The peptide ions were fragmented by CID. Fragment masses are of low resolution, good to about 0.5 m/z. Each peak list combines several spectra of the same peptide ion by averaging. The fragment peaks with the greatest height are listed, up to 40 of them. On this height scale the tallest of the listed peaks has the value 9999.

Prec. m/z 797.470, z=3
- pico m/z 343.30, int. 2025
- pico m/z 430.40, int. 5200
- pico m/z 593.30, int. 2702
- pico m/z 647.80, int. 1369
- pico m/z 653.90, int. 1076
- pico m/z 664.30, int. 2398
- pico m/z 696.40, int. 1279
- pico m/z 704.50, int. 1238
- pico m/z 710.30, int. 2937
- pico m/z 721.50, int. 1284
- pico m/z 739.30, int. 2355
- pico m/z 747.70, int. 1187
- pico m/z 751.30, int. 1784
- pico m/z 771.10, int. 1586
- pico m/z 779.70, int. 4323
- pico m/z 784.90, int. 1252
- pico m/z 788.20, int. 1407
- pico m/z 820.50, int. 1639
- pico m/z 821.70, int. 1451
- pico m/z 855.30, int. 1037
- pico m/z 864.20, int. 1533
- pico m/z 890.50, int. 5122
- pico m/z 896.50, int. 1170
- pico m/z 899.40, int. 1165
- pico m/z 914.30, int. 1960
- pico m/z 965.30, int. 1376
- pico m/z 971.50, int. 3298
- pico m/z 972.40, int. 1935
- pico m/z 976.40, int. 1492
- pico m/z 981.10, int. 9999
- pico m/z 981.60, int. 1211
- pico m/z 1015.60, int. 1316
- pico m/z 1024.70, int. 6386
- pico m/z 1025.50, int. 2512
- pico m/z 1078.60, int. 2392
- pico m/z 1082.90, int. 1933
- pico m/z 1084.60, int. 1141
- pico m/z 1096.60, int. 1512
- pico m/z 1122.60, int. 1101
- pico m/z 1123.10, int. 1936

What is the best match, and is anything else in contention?
ILLVGSLLSSLPIIGYSAYSPVK, high

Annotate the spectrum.
343.30 → y3
430.40 → y4
593.30 → y5
647.80 → y12++
653.90 → b13++
664.30 → y6
696.40 → b7
704.50 → y13++
710.30 → b14++
751.30 → y7
820.50 → b16++
864.20 → b17++
890.50 → b18-H2O++
896.50 → b9
899.40 → b18++
914.30 → y8
971.50 → y9
972.40 → y9 M+1
976.40 → y19++
981.10 → b19++
1015.60 → b20-H2O++
1024.70 → b20++
1078.60 → b11-H2O
1082.90 → y21++
1084.60 → y10
1096.60 → b11
1123.10 → b22++

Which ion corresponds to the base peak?
m/z: 981.10 | Ion: b19++ | Description: the first 19 residues (ILLVGSLLSSLPIIGYSAY), charge 2+

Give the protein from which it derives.
PIGF/3-ketodihydrosphingosine reductase fusion protein (SPCC1450.15, Q9Y7P2), residues 148 to 170.